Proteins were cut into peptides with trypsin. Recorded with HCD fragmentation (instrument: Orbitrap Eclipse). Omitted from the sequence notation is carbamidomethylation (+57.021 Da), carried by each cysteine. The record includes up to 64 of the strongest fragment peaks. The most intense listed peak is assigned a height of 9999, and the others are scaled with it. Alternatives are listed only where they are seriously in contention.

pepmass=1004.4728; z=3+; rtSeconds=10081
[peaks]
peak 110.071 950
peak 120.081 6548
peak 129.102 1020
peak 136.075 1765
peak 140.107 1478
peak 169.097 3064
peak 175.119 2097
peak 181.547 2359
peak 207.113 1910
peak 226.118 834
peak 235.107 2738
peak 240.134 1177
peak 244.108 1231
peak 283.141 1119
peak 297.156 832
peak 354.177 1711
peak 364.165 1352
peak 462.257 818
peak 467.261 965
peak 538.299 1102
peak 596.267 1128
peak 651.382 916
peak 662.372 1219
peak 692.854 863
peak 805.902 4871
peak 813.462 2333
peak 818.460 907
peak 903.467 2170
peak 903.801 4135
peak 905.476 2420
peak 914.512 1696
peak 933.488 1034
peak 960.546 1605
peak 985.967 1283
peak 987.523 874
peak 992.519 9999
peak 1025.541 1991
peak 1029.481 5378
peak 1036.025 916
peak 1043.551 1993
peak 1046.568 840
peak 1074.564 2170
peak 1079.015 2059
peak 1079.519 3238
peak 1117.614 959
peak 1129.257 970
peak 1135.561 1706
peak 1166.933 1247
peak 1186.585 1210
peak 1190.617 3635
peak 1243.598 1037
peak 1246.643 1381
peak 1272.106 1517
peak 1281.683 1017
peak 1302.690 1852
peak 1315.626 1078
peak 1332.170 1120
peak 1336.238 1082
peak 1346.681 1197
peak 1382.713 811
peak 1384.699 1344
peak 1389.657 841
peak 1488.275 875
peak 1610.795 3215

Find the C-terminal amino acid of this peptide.
Residue: arginine (R).

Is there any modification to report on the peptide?
Yes, modified as follows: deamidation on N6.

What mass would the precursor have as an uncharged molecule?
Taking the proton mass 1.00728 off the m/z and then multiplying by 3 gives 3010.397 Da.

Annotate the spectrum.
110.071 -> immonium H, 120.081 -> immonium F, 175.119 -> y_1+, 207.113 -> a_2+, 235.107 -> b_2+, 354.177 -> a_3+, 364.165 -> b_3-H2O+, 692.854 -> y_11++, 805.902 -> y_13++, 813.462 -> y_6+, 914.512 -> y_7+, 985.967 -> y_17++, 1025.541 -> y_8-H2O+, 1029.481 -> y_18++, 1043.551 -> y_8+, 1079.015 -> y_19++, 1079.519 -> y_19++ isotope, 1135.561 -> y_20++, 1190.617 -> y_9+, 1243.598 -> y_22++, 1272.106 -> y_23++, 1315.626 -> y_24++, 1384.699 -> y_11+, 1610.795 -> y_13+

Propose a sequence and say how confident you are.
FSFSGN[+0.9840]TLVSSSADPEGHFETPIWIER
Confidence in the match: 0.90

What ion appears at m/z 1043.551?
The identity of the m/z 1043.551 peak is y_8+: the last 8 residues (ETPIWIER), charge 1+.

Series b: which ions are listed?
b2.

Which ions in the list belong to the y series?
y1, y6, y7, y8, y9, y11, y13, y17, y18, y19, y20, y22, y23 and y24.

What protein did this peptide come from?
Neutral alpha-glucosidase AB (GANAB, Q14697, Homo sapiens), residues 865 to 891.